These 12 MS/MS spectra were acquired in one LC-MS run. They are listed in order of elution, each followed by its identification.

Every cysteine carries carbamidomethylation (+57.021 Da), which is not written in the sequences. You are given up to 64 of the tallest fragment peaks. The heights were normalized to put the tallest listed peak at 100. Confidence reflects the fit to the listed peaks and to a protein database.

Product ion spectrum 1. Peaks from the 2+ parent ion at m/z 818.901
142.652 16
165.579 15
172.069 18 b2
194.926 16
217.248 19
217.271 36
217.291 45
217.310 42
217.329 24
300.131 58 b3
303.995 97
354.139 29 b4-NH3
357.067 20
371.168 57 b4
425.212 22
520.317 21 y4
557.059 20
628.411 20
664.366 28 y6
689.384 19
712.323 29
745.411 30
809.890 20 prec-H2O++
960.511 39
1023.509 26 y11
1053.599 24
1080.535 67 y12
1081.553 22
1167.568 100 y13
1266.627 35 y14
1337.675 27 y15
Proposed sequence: NGQAVSGGSSGASGPYIK [very likely]
Bond coverage: 8 of 17

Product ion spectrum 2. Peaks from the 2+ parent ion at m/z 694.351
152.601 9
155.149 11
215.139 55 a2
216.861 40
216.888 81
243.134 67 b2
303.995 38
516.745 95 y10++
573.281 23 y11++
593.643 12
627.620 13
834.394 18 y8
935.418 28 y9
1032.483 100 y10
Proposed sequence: ELLPTGDAEVSEK [very likely]
Bond coverage: 4 of 12

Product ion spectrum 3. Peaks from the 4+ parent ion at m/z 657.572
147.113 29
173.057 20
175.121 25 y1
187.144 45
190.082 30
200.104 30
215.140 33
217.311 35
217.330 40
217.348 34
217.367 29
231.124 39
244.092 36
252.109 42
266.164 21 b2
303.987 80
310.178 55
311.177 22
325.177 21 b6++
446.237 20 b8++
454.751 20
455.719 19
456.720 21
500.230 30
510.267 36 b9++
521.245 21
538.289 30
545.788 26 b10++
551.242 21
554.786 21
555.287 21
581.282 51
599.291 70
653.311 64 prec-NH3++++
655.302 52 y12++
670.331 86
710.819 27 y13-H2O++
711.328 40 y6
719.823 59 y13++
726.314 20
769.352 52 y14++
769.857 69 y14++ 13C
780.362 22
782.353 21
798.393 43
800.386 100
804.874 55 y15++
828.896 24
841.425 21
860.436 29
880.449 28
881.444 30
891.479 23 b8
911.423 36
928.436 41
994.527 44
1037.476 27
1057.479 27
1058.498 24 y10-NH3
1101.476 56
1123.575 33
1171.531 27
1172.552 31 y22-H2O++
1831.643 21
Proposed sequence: KHPQSALEQAVESM(+15.99)GGHLNAYTSR [very likely]
Bond coverage: 9 of 23
Further peaks fit a co-eluting peptide: NHFTVAQNEQFDEVYK/3 at m/z 656.97, with y1 = 147.113, b2 = 252.109, y2 = 310.178, b4 = 500.230, y4 = 538.289, b5 = 599.291, b6 = 670.331, b7 = 798.393, y6 = 800.386, y7 = 928.436, y8 = 1057.479, y9 = 1171.531

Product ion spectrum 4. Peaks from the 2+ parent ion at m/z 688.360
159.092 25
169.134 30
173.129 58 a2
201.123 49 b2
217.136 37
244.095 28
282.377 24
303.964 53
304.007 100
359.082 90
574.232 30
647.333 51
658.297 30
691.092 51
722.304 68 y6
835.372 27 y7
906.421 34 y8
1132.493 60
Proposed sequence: TVLGVALPEDSM(+15.99)K [very likely]
Bond coverage: 4 of 12

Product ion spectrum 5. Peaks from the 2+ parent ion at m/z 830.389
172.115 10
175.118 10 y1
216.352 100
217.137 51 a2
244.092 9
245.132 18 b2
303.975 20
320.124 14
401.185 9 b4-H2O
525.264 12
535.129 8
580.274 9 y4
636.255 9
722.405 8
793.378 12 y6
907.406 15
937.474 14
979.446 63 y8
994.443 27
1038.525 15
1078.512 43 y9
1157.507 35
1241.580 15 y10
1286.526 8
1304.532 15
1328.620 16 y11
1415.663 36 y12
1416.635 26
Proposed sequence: MISSYVGENVEFER [near certain]
Bond coverage: 8 of 13
Further peaks fit a co-eluting peptide: GADIM(+15.99)YSGTIDCWR/2 at m/z 830.86, with b3 = 244.092, y4 = 636.255, y7 = 907.406, y8 = 994.443, y9 = 1157.507, y10 = 1304.532

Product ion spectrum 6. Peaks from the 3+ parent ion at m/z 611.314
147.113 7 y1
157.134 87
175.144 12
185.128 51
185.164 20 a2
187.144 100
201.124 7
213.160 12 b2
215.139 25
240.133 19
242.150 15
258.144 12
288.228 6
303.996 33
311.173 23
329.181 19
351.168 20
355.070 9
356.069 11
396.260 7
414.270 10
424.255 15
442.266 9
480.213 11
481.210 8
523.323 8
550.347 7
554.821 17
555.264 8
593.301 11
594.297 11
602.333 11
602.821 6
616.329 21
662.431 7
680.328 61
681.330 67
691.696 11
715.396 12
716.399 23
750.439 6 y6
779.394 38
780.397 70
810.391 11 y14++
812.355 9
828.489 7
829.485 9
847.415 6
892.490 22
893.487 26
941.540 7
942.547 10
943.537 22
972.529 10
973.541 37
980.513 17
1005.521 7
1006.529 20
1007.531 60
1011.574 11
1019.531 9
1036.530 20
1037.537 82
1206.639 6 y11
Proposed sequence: LVM(+15.99)EHGPNTSFTLELK [very likely]
Bond coverage: 4 of 15

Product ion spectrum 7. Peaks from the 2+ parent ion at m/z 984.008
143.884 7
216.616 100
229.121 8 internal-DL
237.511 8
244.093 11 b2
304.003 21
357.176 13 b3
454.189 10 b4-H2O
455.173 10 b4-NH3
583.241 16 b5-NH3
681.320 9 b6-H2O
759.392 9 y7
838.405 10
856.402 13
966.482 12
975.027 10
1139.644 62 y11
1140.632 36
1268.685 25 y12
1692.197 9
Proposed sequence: QDLDQVEPAVIEAQNAVK [very likely]
Bond coverage: 5 of 17

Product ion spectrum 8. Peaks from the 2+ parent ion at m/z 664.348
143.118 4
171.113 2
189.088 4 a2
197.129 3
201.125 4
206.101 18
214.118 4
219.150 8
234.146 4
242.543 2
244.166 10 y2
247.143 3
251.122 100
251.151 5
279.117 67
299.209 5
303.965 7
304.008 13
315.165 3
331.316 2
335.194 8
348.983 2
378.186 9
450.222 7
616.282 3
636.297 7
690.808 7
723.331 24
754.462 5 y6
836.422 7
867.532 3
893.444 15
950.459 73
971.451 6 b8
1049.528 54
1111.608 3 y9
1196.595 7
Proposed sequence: DTDEIHLFLPK [very likely]
Bond coverage: 4 of 10

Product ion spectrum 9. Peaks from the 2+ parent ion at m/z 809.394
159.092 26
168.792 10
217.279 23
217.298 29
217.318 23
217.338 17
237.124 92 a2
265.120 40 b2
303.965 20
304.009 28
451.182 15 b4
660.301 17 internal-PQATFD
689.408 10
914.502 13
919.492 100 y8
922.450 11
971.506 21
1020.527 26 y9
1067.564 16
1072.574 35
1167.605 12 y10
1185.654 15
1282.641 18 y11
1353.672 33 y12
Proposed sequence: TYADFTPQATFDIK [very likely]
Bond coverage: 5 of 13

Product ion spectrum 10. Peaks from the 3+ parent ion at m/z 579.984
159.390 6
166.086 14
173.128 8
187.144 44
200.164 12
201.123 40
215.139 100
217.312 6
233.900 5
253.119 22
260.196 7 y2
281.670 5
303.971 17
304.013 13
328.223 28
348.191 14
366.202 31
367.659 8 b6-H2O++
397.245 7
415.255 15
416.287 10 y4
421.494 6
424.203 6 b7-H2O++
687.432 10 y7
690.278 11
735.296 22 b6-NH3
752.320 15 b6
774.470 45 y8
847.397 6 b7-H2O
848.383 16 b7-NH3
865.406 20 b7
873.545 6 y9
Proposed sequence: QDEHLELVSGTIGVLK [very likely]
Bond coverage: 6 of 15

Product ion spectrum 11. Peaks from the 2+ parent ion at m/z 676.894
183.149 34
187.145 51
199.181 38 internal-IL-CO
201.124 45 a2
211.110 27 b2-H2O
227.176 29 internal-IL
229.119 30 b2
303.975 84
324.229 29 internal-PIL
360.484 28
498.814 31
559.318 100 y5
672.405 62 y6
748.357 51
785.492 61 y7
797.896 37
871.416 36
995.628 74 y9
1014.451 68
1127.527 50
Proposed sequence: IDEPILLPSSIR [very likely]
Bond coverage: 5 of 11

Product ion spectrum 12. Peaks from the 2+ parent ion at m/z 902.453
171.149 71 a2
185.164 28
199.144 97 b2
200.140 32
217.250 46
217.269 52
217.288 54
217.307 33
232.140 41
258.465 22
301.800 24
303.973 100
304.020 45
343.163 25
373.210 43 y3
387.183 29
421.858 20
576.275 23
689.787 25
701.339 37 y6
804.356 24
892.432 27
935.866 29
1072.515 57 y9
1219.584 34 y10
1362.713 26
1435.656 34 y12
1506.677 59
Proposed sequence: VVVADTFEEIVNDPEK [very likely]
Bond coverage: 6 of 15

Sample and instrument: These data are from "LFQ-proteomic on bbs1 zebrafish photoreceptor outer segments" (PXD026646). The sample originates from Danio rerio. Sample details: material: photoreceptor outer segments (retina); genotype: bbs1 knockout; time: adult, 5 months; extract: sucrose gradient enriched outer segments. Proteins were subjected to digestion with trypsin. Tandem mass spectra were obtained on Q Exactive HF by means of HCD fragmentation.